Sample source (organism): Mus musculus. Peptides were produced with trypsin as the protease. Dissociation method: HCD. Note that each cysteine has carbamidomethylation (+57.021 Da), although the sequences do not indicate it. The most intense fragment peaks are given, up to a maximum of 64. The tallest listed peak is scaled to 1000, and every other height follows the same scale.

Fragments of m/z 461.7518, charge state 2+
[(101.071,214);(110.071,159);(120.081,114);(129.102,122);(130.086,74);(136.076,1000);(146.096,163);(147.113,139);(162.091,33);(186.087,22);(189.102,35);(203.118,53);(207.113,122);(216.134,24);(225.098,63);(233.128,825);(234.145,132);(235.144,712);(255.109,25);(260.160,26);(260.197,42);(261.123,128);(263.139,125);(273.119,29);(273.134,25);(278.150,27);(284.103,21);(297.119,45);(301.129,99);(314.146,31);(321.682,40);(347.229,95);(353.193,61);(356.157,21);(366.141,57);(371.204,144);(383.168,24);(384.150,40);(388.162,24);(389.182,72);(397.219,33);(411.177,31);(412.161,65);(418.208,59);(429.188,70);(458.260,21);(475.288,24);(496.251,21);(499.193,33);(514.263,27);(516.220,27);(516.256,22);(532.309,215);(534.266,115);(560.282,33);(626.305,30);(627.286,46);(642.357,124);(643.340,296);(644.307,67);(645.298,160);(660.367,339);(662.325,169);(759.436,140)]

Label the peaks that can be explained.
147.113: y1, 260.197: y2, 347.229: y3, 475.288: y4, 532.309: y5, 660.367: y6, 759.436: y7, 263.139: b2, 129.102: y1-H2O, 130.086: y1-NH3, 458.260: y4-NH3, 642.357: y6-H2O, 643.340: y6-NH3, 321.682: y6-H2O²⁺, 645.298: b6-H2O, 235.144: a2, 186.087: internal-QG, 255.109: internal-GQS-H2O, 273.119: internal-GQS, 314.146: internal-QGQ, 101.071: imm(Q), 136.076: imm(Y)

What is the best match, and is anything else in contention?
YVQGQSLK (confidence 99%)

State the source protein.
Complement factor H (Cfh, P06909), residues 406 to 413; the same sequence is also encoded elsewhere (other genes: 2).

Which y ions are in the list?
y1, y2, y3, y4, y5, y6 and y7.

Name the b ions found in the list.
b2.